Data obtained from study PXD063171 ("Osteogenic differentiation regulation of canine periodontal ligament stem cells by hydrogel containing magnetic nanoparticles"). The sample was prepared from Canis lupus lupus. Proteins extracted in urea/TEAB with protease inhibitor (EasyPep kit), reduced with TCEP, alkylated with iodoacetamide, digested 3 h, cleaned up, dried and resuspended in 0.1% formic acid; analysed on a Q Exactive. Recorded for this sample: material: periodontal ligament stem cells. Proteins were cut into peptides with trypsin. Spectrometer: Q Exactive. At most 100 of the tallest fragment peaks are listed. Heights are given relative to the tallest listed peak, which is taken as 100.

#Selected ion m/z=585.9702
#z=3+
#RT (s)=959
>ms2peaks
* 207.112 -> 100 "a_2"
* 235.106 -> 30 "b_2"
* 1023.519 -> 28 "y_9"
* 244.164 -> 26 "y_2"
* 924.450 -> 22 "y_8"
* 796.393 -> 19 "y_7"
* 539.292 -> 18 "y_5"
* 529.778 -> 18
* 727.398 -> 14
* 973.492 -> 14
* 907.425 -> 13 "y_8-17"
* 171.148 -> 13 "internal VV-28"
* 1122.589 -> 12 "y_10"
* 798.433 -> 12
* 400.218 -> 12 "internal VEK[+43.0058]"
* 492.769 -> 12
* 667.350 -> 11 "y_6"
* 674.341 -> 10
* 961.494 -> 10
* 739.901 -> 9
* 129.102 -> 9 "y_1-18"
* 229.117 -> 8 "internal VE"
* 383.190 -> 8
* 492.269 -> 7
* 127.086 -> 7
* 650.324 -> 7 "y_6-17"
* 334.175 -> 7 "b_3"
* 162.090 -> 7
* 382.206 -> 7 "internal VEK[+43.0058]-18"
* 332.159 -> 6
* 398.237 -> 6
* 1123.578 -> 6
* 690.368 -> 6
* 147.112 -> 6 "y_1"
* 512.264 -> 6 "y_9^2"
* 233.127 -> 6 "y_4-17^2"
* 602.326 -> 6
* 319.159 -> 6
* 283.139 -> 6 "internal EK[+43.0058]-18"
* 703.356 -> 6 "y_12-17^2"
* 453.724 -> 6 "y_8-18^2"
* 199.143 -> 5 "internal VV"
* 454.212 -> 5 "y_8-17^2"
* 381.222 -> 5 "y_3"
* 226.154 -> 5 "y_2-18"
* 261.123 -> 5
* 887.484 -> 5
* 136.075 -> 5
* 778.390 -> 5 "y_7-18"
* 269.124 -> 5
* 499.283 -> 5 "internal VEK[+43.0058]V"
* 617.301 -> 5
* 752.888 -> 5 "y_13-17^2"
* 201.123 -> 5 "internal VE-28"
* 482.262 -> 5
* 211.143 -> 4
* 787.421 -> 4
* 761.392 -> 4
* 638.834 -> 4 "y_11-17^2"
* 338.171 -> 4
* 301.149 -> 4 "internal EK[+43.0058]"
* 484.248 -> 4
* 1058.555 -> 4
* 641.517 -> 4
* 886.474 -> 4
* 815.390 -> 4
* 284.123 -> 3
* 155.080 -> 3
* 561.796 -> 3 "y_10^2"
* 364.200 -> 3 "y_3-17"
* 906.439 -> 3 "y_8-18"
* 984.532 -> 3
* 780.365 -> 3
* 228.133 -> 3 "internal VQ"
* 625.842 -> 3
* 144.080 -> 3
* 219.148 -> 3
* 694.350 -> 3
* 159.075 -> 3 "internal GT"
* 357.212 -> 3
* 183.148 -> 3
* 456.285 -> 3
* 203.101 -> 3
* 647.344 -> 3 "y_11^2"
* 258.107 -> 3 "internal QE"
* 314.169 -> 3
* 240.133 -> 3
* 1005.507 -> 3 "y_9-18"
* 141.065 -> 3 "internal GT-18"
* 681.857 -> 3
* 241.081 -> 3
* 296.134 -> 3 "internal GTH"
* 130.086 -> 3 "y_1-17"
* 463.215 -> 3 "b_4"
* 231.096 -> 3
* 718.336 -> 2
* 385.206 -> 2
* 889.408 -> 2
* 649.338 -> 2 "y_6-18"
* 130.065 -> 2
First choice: SFVEK[+43.0058]VVQEQGTHPK (0.90)
Mods: carbamylation on K5 | Elemental formula: C77H122N22O25 | Monoisotopic mass: 1754.8951 Da | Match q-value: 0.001 | Organism: Canis lupus | Order not fixed by the main ion series: S1-F2, G11-T12